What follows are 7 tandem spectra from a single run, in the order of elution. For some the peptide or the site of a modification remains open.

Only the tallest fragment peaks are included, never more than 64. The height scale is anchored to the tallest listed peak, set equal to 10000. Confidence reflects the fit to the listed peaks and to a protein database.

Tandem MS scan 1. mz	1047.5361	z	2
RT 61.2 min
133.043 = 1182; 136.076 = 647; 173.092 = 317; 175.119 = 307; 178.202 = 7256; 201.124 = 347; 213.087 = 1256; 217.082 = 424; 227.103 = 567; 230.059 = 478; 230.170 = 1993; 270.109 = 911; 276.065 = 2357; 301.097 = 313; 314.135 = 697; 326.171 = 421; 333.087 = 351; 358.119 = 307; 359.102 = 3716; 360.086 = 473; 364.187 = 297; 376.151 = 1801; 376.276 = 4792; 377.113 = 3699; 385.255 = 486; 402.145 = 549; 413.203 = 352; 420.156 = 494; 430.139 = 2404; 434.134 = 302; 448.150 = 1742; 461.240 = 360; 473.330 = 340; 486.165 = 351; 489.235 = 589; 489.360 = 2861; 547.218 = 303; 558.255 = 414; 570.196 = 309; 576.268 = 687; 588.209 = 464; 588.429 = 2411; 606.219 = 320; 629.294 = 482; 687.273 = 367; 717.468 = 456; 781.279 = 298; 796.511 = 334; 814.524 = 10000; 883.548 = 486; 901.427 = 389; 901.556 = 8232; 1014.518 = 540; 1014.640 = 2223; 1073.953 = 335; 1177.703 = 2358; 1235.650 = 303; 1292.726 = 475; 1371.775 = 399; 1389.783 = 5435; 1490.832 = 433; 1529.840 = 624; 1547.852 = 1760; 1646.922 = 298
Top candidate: C[+57.0215]DTAVGTPDYISPEVLK[+229.1629] (prob. 0.99)
Molecular formula: C89[13C]4H149N20[15N]O31S | Theoretical neutral mass: 2093.0554 Da | Order not shown by the fragments: C1-D2
Matched peaks:
133.043 = 1182 a1; 136.076 = 647 immonium Y; 173.092 = 317 int(TA); 175.119 = 307 unknown; 178.202 = 7256 unknown; 201.124 = 347 int(IS); 213.087 = 1256 int(PD); 217.082 = 424 int(DT); 227.103 = 567 int(PE); 230.059 = 478 unknown; 230.170 = 1993 tag ion; 270.109 = 911 unknown; 276.065 = 2357 b2; 301.097 = 313 unknown; 314.135 = 697 int(TPD); 326.171 = 421 int(PEV); 333.087 = 351 unknown; 358.119 = 307 unknown; 359.102 = 3716 b3-H2O; 360.086 = 473 unknown; 364.187 = 297 int(YIS); 376.151 = 1801 int(PDY); 376.276 = 4792 y1; 377.113 = 3699 b3; 385.255 = 486 unknown; 402.145 = 549 unknown; 413.203 = 352 int(SPEV); 420.156 = 494 a4; 430.139 = 2404 b4-H2O; 434.134 = 302 unknown; 448.150 = 1742 b4; 461.240 = 360 int(YISP); 473.330 = 340 unknown; 486.165 = 351 unknown; 489.235 = 589 int(PDYI); 489.360 = 2861 y2; 547.218 = 303 b5; 558.255 = 414 unknown; 570.196 = 309 unknown; 576.268 = 687 int(PDYIS); 588.209 = 464 unknown; 588.429 = 2411 y3; 606.219 = 320 unknown; 629.294 = 482 unknown; 687.273 = 367 b7-H2O; 717.468 = 456 y4; 781.279 = 298 unknown; 796.511 = 334 y5-H2O; 814.524 = 10000 y5; 883.548 = 486 y6-H2O; 901.427 = 389 unknown; 901.556 = 8232 y6; 1014.518 = 540 unknown; 1014.640 = 2223 y7; 1073.953 = 335 unknown; 1177.703 = 2358 y8; 1235.650 = 303 unknown; 1292.726 = 475 y9; 1371.775 = 399 y10-H2O; 1389.783 = 5435 y10; 1490.832 = 433 y11; 1529.840 = 624 y12-H2O; 1547.852 = 1760 y12; 1646.922 = 298 y13

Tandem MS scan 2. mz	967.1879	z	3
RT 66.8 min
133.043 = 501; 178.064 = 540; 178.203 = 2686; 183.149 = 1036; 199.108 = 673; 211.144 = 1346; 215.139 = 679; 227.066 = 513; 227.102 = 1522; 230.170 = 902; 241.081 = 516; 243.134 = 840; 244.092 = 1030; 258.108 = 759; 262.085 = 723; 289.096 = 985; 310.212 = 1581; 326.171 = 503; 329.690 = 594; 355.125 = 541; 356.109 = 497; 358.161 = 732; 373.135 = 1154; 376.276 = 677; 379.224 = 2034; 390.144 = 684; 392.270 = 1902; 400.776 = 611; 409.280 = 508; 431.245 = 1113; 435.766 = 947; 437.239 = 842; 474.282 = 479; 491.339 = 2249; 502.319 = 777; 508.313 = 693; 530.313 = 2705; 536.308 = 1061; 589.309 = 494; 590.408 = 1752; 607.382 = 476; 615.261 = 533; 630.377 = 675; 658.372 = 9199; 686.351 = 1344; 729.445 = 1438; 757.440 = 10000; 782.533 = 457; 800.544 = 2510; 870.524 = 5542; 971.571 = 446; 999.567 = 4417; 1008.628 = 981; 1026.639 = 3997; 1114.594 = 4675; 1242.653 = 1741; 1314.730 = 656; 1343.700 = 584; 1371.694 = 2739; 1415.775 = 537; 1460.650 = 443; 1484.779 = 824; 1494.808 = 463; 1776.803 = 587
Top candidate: no confident match

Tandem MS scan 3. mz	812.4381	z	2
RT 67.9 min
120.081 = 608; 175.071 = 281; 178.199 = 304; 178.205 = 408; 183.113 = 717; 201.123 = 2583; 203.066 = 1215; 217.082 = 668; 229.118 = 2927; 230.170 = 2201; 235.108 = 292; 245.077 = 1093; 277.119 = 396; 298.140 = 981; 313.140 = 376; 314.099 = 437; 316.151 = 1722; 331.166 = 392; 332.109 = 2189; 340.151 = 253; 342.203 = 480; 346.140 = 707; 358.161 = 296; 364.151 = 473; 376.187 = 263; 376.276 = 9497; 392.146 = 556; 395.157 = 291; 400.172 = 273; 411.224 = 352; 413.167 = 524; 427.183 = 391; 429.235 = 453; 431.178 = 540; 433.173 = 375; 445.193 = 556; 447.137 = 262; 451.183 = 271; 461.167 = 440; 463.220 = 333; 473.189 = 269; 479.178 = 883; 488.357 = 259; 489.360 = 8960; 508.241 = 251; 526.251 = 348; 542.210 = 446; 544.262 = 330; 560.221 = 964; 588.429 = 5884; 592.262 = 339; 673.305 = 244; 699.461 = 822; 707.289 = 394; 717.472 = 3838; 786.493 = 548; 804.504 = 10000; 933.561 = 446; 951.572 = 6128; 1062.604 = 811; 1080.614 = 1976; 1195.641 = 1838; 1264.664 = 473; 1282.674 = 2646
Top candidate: LDISDEFSEVIK[+229.1629] (prob. 0.99)
Molecular formula: C70[13C]4H119N14[15N]O25 | Theoretical neutral mass: 1622.8606 Da | Order not shown by the fragments: L1-D2
Matched peaks:
120.081 = 608 immonium F; 175.071 = 281 int(SD-CO); 178.199 = 304 unknown; 178.205 = 408 unknown; 183.113 = 717 unknown; 201.123 = 2583 a2; 203.066 = 1215 int(SD); 217.082 = 668 int(SE); 229.118 = 2927 b2; 230.170 = 2201 tag ion; 235.108 = 292 int(FS); 245.077 = 1093 int(DE); 277.119 = 396 int(EF); 298.140 = 981 int(DIS-H2O); 313.140 = 376 unknown; 314.099 = 437 int(SDE-H2O); 316.151 = 1722 int(DIS); 331.166 = 392 unknown; 332.109 = 2189 int(SDE); 340.151 = 253 unknown; 342.203 = 480 b3; 346.140 = 707 int(EFS-H2O); 358.161 = 296 unknown; 364.151 = 473 int(EFS); 376.187 = 263 unknown; 376.276 = 9497 y1; 392.146 = 556 int(DEF); 395.157 = 291 unknown; 400.172 = 273 unknown; 411.224 = 352 b4-H2O; 413.167 = 524 unknown; 427.183 = 391 unknown; 429.235 = 453 b4; 431.178 = 540 int(DISD); 433.173 = 375 unknown; 445.193 = 556 int(ISDE); 447.137 = 262 unknown; 451.183 = 271 unknown; 461.167 = 440 unknown; 463.220 = 333 int(FSEV); 473.189 = 269 unknown; 479.178 = 883 int(SDEF); 488.357 = 259 unknown; 489.360 = 8960 y2; 508.241 = 251 unknown; 526.251 = 348 b5-H2O; 542.210 = 446 unknown; 544.262 = 330 b5; 560.221 = 964 unknown; 588.429 = 5884 y3; 592.262 = 339 unknown; 673.305 = 244 b6; 699.461 = 822 y4-H2O; 707.289 = 394 unknown; 717.472 = 3838 y4; 786.493 = 548 y5-H2O; 804.504 = 10000 y5; 933.561 = 446 y6-H2O; 951.572 = 6128 y6; 1062.604 = 811 y7-H2O; 1080.614 = 1976 y7; 1195.641 = 1838 y8; 1264.664 = 473 y9-H2O; 1282.674 = 2646 y9

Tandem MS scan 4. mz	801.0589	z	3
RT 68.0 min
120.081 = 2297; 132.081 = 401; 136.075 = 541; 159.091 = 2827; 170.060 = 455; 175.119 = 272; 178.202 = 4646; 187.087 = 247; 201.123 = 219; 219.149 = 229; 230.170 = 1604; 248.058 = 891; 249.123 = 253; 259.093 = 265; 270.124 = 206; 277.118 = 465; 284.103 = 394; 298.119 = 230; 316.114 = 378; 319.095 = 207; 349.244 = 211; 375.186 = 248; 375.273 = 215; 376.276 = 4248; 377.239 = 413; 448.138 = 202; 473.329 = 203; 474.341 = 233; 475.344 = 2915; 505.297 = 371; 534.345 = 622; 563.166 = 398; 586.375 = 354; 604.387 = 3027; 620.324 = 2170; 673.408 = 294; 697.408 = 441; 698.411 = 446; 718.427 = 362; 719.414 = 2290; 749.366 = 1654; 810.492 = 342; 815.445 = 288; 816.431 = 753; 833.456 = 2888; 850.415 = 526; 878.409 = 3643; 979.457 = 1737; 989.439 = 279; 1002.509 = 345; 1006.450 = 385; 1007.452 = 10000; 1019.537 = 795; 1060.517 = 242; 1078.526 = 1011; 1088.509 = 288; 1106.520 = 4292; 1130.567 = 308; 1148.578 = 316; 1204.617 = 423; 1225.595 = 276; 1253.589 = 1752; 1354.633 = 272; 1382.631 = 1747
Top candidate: [+229.1629]-FQDEEEVFEWNN[+0.9840]EVK[+229.1629] (prob. 0.98)
Molecular formula: C103[13C]8H159N21[15N]2O36 | Theoretical neutral mass: 2400.1527 Da | Source protein: Alpha-aminoadipic semialdehyde dehydrogenase (Aldh7a1, Q9DBF1) | Order not shown by the fragments: none
Matched peaks:
120.081 = 2297 immonium F; 132.081 = 401 unknown; 136.075 = 541 unknown; 159.091 = 2827 immonium W; 170.060 = 455 unknown; 175.119 = 272 unknown; 178.202 = 4646 unknown; 187.087 = 247 unknown; 201.123 = 219 unknown; 219.149 = 229 unknown; 230.170 = 1604 tag ion; 248.058 = 891 unknown; 249.123 = 253 int(FE-CO); 259.093 = 265 int(EE); 270.124 = 206 unknown; 277.118 = 465 int(FE); 284.103 = 394 unknown; 298.119 = 230 unknown; 316.114 = 378 unknown; 319.095 = 207 unknown; 349.244 = 211 a1; 375.186 = 248 unknown; 375.273 = 215 unknown; 376.276 = 4248 y1; 377.239 = 413 b1; 448.138 = 202 unknown; 473.329 = 203 unknown; 474.341 = 233 unknown; 475.344 = 2915 y2; 505.297 = 371 b2; 534.345 = 622 unknown; 563.166 = 398 unknown; 586.375 = 354 y3-H2O; 604.387 = 3027 y3; 620.324 = 2170 b3; 673.408 = 294 unknown; 697.408 = 441 unknown; 698.411 = 446 unknown; 718.427 = 362 unknown; 719.414 = 2290 y4; 749.366 = 1654 b4; 810.492 = 342 unknown; 815.445 = 288 y5-H2O; 816.431 = 753 y5-NH3; 833.456 = 2888 y5; 850.415 = 526 a5; 878.409 = 3643 b5; 979.457 = 1737 a6; 989.439 = 279 b6-H2O; 1002.509 = 345 y6-NH3; 1006.450 = 385 unknown; 1007.452 = 10000 b6; 1019.537 = 795 y6; 1060.517 = 242 unknown; 1078.526 = 1011 a7; 1088.509 = 288 b7-H2O; 1106.520 = 4292 b7; 1130.567 = 308 y7-H2O; 1148.578 = 316 y7; 1204.617 = 423 unknown; 1225.595 = 276 a8; 1253.589 = 1752 b8; 1354.633 = 272 a9; 1382.631 = 1747 b9

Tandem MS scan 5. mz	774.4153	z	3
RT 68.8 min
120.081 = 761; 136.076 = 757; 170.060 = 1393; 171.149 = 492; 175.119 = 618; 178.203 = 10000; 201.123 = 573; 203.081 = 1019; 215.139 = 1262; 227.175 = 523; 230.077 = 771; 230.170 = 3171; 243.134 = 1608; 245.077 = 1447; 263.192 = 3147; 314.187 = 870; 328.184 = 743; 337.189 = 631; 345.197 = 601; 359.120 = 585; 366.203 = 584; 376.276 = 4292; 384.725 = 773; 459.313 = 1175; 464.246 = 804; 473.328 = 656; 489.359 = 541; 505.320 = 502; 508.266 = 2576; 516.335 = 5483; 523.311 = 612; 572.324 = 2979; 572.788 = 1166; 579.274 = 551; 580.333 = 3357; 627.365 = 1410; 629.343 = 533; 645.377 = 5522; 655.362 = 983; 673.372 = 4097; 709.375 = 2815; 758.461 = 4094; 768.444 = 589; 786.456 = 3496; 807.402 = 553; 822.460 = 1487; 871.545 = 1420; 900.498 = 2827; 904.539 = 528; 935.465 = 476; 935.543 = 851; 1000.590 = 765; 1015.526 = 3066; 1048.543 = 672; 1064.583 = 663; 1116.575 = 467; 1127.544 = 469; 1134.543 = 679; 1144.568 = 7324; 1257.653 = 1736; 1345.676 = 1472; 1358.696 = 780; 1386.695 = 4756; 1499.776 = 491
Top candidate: [+229.1629]-DGK[+42.0106]TLNDELEIIEGM[+15.9949]K[+229.1629] (prob. 0.90)
Molecular formula: C94[13C]8H171N21[15N]2O35S | Theoretical neutral mass: 2320.2238 Da | Source protein: 60 kDa heat shock protein, mitochondrial (Hspd1, P63038) | Order not shown by the fragments: G2-K3
Matched peaks:
120.081 = 761 unknown; 136.076 = 757 unknown; 170.060 = 1393 unknown; 171.149 = 492 unknown; 175.119 = 618 unknown; 178.203 = 10000 unknown; 201.123 = 573 unknown; 203.081 = 1019 unknown; 215.139 = 1262 int(TL); 227.175 = 523 int(II); 230.077 = 771 int(ND); 230.170 = 3171 tag ion; 243.134 = 1608 int(EL); 245.077 = 1447 int(DE); 263.192 = 3147 unknown; 314.187 = 870 unknown; 328.184 = 743 b4-H2O(2+); 337.189 = 631 b4(2+); 345.197 = 601 b1; 359.120 = 585 int(NDE); 366.203 = 584 unknown; 376.276 = 4292 y1; 384.725 = 773 b5-H2O(2+); 459.313 = 1175 y2-CH4SO; 464.246 = 804 unknown; 473.328 = 656 unknown; 489.359 = 541 unknown; 505.320 = 502 unknown; 508.266 = 2576 b7(2+); 516.335 = 5483 y3-CH4SO; 523.311 = 612 y2; 572.324 = 2979 b3; 572.788 = 1166 b8(2+); 579.274 = 551 unknown; 580.333 = 3357 y3; 627.365 = 1410 unknown; 629.343 = 533 unknown; 645.377 = 5522 a4; 655.362 = 983 b4-H2O; 673.372 = 4097 b4; 709.375 = 2815 y4; 758.461 = 4094 a5; 768.444 = 589 b5-H2O; 786.456 = 3496 b5; 807.402 = 553 unknown; 822.460 = 1487 y5; 871.545 = 1420 y6-CH4SO; 900.498 = 2827 b6; 904.539 = 528 unknown; 935.465 = 476 unknown; 935.543 = 851 y6; 1000.590 = 765 y7-CH4SO; 1015.526 = 3066 b7; 1048.543 = 672 unknown; 1064.583 = 663 y7; 1116.575 = 467 a8; 1127.544 = 469 b8-NH3; 1134.543 = 679 unknown; 1144.568 = 7324 b8; 1257.653 = 1736 b9; 1345.676 = 1472 unknown; 1358.696 = 780 a10; 1386.695 = 4756 b10; 1499.776 = 491 b11

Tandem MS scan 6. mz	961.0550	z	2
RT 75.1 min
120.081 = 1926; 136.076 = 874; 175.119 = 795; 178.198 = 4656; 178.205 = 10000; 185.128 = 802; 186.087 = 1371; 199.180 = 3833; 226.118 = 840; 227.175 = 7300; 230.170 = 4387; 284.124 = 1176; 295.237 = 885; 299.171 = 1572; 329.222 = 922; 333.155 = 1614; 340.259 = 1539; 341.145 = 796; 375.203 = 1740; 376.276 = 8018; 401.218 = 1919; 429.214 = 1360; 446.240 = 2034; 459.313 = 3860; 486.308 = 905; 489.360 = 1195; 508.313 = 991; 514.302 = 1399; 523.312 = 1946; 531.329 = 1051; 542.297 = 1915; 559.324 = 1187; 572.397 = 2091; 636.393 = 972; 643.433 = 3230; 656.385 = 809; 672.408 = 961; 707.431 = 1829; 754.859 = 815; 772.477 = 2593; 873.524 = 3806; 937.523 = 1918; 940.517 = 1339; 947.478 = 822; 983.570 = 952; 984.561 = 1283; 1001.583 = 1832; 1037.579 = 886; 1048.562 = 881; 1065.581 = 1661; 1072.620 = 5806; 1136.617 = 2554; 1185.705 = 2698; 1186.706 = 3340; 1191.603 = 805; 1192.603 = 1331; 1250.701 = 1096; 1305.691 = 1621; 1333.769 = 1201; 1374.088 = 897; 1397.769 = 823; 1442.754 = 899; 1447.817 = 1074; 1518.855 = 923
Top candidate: ILLANFLAQTEALM[+15.9949]K[+229.1629] (prob. 0.99)
Molecular formula: C85[13C]4H150N19[15N]O24S | Theoretical neutral mass: 1920.0957 Da | Order not shown by the fragments: A4-F6, T10-E11
Matched peaks:
120.081 = 1926 immonium F; 136.076 = 874 unknown; 175.119 = 795 unknown; 178.198 = 4656 unknown; 178.205 = 10000 unknown; 185.128 = 802 unknown; 186.087 = 1371 unknown; 199.180 = 3833 a2; 226.118 = 840 unknown; 227.175 = 7300 b2; 230.170 = 4387 tag ion; 284.124 = 1176 unknown; 295.237 = 885 unknown; 299.171 = 1572 int(LAN); 329.222 = 922 unknown; 333.155 = 1614 int(ANF); 340.259 = 1539 b3; 341.145 = 796 unknown; 375.203 = 1740 int(NFL); 376.276 = 8018 y1; 401.218 = 1919 unknown; 429.214 = 1360 unknown; 446.240 = 2034 int(LANF); 459.313 = 3860 y2-CH4SO; 486.308 = 905 unknown; 489.360 = 1195 unknown; 508.313 = 991 b5-NH3; 514.302 = 1399 unknown; 523.312 = 1946 y2; 531.329 = 1051 unknown; 542.297 = 1915 unknown; 559.324 = 1187 unknown; 572.397 = 2091 y3-CH4SO; 636.393 = 972 y3; 643.433 = 3230 y4-CH4SO; 656.385 = 809 unknown; 672.408 = 961 b6; 707.431 = 1829 y4; 754.859 = 815 unknown; 772.477 = 2593 y5-CH4SO; 873.524 = 3806 y6-CH4SO; 937.523 = 1918 y6; 940.517 = 1339 unknown; 947.478 = 822 unknown; 983.570 = 952 unknown; 984.561 = 1283 unknown; 1001.583 = 1832 y7-CH4SO; 1037.579 = 886 unknown; 1048.562 = 881 y7-NH3; 1065.581 = 1661 y7; 1072.620 = 5806 y8-CH4SO; 1136.617 = 2554 y8; 1185.705 = 2698 y9-CH4SO; 1186.706 = 3340 y9-CH4SO 13C; 1191.603 = 805 unknown; 1192.603 = 1331 unknown; 1250.701 = 1096 unknown; 1305.691 = 1621 unknown; 1333.769 = 1201 unknown; 1374.088 = 897 unknown; 1397.769 = 823 unknown; 1442.754 = 899 unknown; 1447.817 = 1074 unknown; 1518.855 = 923 unknown

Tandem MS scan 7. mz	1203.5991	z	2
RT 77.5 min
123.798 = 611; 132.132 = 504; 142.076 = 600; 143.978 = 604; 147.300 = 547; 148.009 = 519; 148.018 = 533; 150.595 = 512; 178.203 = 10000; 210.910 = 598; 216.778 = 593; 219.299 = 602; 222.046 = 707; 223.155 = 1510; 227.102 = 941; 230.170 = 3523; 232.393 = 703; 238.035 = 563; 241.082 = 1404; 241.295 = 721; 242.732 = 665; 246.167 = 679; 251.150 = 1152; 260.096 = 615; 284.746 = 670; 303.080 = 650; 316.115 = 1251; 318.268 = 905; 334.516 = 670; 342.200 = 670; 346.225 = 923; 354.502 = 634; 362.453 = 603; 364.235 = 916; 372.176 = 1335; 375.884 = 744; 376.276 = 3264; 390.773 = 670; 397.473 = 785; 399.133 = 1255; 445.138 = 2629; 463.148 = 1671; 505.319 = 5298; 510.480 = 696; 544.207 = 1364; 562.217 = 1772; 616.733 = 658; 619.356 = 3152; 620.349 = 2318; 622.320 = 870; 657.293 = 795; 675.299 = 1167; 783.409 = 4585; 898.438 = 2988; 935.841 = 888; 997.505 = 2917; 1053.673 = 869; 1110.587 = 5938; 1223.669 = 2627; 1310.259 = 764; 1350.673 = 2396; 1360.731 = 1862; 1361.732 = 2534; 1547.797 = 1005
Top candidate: ESMDVLEELHILVDYDEK[+229.1629] (prob. 0.99)
Molecular formula: C103[13C]4H169N22[15N]O37S | Theoretical neutral mass: 2405.1875 Da | Source protein: 4-hydroxyphenylpyruvate dioxygenase (Hpd, P49429) | Order not shown by the fragments: E1-D4, E7-L9
Matched peaks:
123.798 = 611 unknown; 132.132 = 504 unknown; 142.076 = 600 unknown; 143.978 = 604 unknown; 147.300 = 547 unknown; 148.009 = 519 unknown; 148.018 = 533 unknown; 150.595 = 512 unknown; 178.203 = 10000 unknown; 210.910 = 598 unknown; 216.778 = 593 unknown; 219.299 = 602 unknown; 222.046 = 707 unknown; 223.155 = 1510 int(LH-CO); 227.102 = 941 unknown; 230.170 = 3523 tag ion; 232.393 = 703 unknown; 238.035 = 563 unknown; 241.082 = 1404 unknown; 241.295 = 721 unknown; 242.732 = 665 unknown; 246.167 = 679 unknown; 251.150 = 1152 int(LH); 260.096 = 615 unknown; 284.746 = 670 unknown; 303.080 = 650 unknown; 316.115 = 1251 unknown; 318.268 = 905 unknown; 334.516 = 670 unknown; 342.200 = 670 int(VLE); 346.225 = 923 unknown; 354.502 = 634 unknown; 362.453 = 603 unknown; 364.235 = 916 int(LHI); 372.176 = 1335 int(LEE); 375.884 = 744 unknown; 376.276 = 3264 y1; 390.773 = 670 unknown; 397.473 = 785 unknown; 399.133 = 1255 unknown; 445.138 = 2629 b4-H2O; 463.148 = 1671 b4; 505.319 = 5298 y2; 510.480 = 696 unknown; 544.207 = 1364 b5-H2O; 562.217 = 1772 b5; 616.733 = 658 unknown; 619.356 = 3152 unknown; 620.349 = 2318 y3; 622.320 = 870 unknown; 657.293 = 795 b6-H2O; 675.299 = 1167 b6; 783.409 = 4585 y4; 898.438 = 2988 y5; 935.841 = 888 unknown; 997.505 = 2917 y6; 1053.673 = 869 unknown; 1110.587 = 5938 y7; 1223.669 = 2627 y8; 1310.259 = 764 unknown; 1350.673 = 2396 unknown; 1360.731 = 1862 y9; 1361.732 = 2534 y9 13C; 1547.797 = 1005 unknown

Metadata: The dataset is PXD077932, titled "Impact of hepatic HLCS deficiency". The sample analysed here came from Mus musculus. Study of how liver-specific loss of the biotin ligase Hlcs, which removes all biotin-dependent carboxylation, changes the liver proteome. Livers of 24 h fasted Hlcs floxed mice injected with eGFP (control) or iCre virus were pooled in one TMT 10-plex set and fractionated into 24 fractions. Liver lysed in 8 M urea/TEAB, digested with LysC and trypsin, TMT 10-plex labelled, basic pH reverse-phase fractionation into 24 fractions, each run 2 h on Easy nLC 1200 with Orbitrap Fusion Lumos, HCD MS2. Recorded for this sample: run type: fraction series; material: liver; genotype: Hlcs floxed; time: 24 h fasted; tmt mix: eGFP-injected control and iCre-injected Hlcs liver knockout; fraction: 21. The enzyme used for digestion was trypsin. MS/MS on Orbitrap Fusion Lumos, fragmentation by HCD.